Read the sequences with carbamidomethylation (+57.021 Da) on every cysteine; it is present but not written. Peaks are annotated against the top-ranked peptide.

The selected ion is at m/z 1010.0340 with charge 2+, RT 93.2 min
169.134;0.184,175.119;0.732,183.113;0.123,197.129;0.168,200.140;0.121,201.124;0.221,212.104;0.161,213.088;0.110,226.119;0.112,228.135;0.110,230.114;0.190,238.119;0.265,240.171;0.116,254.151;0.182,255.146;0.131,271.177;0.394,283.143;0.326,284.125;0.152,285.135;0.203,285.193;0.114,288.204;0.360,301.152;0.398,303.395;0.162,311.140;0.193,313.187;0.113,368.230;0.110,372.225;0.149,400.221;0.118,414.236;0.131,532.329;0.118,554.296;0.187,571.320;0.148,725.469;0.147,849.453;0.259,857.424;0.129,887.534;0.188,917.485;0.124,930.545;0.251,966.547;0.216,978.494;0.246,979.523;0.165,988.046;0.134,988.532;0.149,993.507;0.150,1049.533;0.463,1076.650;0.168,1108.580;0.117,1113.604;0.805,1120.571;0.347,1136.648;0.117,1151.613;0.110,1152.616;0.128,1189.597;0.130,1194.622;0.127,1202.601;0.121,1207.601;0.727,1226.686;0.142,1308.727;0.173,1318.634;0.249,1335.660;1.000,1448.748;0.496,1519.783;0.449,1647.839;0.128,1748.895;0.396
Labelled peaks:
175.119 → y1 +R
288.204 → y2 +L
532.329 → y4 +ML
849.453 → y7 +STE
978.494 → y8 +E
1049.533 → y9 +A
1120.571 → y10 +A
1207.601 → y11 +S
1335.660 → y12 +Q
1448.748 → y13 +I
1519.783 → y14 +A
1647.839 → y15 +Q
1748.895 → y16 +T
271.177 → b2 +VK[Carbamyl]
372.225 → b3 +T
571.320 → b5 +QA
1189.597 → y11-H2O
1318.634 → y12-NH3
254.151 → b2-NH3
554.296 → b5-NH3
857.424 → b16-H2O 2+
212.104 → int(TQ-H2O)
230.114 → int(TQ)
283.143 → int(TQA-H2O)
301.152 → int(TQA)
313.187 → int(QAI)
400.221 → int(AIQS)
414.236 → int(TQAI)
Peptide candidates:
1. VK[Carbamyl]TQAIQSAAESTEMLLR [probable, 90%]
Mods: carbamylation on K2
Chemical formula: C84H147N25O30S
Cleavages seen: 13 of 17
Neutral mass: 2018.053 Da

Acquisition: Origin (species): Methanococcus maripaludis. Experimental condition: strain: JJ (DSM 2067); genome: CP026606; material: cells; medium: McSe medium. The digest was prepared with trypsin. MS2 spectra: HCD, acquired on Q Exactive.